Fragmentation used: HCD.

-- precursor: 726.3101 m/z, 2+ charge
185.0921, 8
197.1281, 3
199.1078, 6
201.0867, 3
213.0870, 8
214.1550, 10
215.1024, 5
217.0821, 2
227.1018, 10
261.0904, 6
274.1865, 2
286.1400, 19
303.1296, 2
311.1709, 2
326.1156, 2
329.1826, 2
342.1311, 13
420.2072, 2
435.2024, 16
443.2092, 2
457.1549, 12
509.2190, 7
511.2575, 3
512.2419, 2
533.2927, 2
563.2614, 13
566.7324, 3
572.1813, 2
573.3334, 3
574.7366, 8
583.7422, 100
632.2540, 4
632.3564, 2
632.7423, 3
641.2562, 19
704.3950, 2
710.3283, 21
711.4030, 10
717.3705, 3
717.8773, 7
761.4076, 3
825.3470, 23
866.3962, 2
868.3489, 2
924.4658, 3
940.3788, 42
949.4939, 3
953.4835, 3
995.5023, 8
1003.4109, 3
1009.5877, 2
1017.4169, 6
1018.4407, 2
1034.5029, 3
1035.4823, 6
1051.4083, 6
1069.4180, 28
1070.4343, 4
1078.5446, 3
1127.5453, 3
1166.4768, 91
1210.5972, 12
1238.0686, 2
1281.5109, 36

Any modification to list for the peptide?
No reportable modification.

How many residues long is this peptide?
Length: 12 residues.

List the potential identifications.
AVDPEDDFQREM (0.99)

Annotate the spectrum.
internal-DP-CO (185.0921), internal-PE-CO (199.1078), internal-DP (213.0870), internal-VD (215.1024), internal-PE (227.1018), y2-H2O (261.0904), b3 (286.1400), internal-DPE (342.1311), y3 (435.2024), internal-DPED (457.1549), y4 (563.2614), y9-H2O++ (574.7366), y9++ (583.7422), y10-H2O++ (632.2540), y10-NH3++ (632.7423), y10++ (641.2562), y5 (710.3283), y7 (940.3788), b9 (1017.4169), y8-H2O (1051.4083), y8 (1069.4180), y9 (1166.4768), y10 (1281.5109)

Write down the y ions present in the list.
y3, y4, y5, y7, y8, y9 and y10.

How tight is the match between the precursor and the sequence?
Expected m/z 726.3090; deviation +1.5 ppm.

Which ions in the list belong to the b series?
b3 and b9.